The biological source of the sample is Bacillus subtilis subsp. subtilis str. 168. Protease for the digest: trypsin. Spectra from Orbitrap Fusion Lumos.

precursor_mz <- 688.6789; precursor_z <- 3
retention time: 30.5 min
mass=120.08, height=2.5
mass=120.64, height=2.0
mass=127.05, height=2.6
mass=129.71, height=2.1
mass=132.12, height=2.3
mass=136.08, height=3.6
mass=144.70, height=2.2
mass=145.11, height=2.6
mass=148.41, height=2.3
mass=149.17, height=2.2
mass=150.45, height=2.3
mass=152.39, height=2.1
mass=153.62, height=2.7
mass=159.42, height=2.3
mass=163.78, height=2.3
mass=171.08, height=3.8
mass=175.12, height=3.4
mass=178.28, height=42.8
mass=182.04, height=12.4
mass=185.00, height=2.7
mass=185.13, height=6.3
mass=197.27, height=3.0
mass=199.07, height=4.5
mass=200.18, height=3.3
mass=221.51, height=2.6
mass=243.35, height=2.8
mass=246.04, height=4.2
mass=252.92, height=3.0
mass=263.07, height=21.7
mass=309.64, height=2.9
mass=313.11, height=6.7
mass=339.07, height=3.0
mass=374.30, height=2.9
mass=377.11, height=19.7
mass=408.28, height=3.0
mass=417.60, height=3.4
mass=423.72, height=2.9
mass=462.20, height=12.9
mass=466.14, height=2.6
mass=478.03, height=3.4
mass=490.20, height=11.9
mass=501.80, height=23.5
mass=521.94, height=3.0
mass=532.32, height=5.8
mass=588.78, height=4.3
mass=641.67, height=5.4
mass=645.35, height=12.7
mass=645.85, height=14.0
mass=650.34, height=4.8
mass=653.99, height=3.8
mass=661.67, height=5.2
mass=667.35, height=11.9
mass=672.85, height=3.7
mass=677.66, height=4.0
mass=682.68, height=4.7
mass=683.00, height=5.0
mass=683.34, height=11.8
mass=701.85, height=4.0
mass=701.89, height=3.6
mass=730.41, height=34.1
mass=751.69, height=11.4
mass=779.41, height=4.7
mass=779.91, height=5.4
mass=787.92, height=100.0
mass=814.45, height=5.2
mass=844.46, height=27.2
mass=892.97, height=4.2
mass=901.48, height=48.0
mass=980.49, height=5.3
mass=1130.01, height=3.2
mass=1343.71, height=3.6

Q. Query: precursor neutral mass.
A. Take the m/z, subtract 1.00728, multiply what remains by 3, and you get 2063.015 Da.

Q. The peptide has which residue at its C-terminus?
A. Arginine, i.e. R.

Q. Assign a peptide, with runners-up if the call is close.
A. DM(+15.99)NIDGITADGKREPIFR 99%

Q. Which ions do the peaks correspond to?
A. 120.08 -> Imm-F | 175.12 -> y(1) | 199.07 -> b(2)-64 | 263.07 -> b(2) | 313.11 -> b(3)-64 | 377.11 -> b(3) | 462.20 -> a(4) | 490.20 -> b(4) | 501.80 -> y(8)(2+) | 532.32 -> y(4) | 645.35 -> y(11)(2+) | 645.85 -> y(11)(2+)+i | 650.34 -> y(17)(3+) | 667.35 -> parent-64(3+) | 682.68 -> parent-18(3+) | 683.00 -> parent-17(3+) | 701.89 -> y(12)(2+) | 730.41 -> y(13)(2+) | 779.41 -> y(14)-17(2+) | 779.91 -> y(14)-17(2+)+i | 787.92 -> y(14)(2+) | 844.46 -> y(15)(2+) | 892.97 -> y(16)-17(2+) | 901.48 -> y(16)(2+)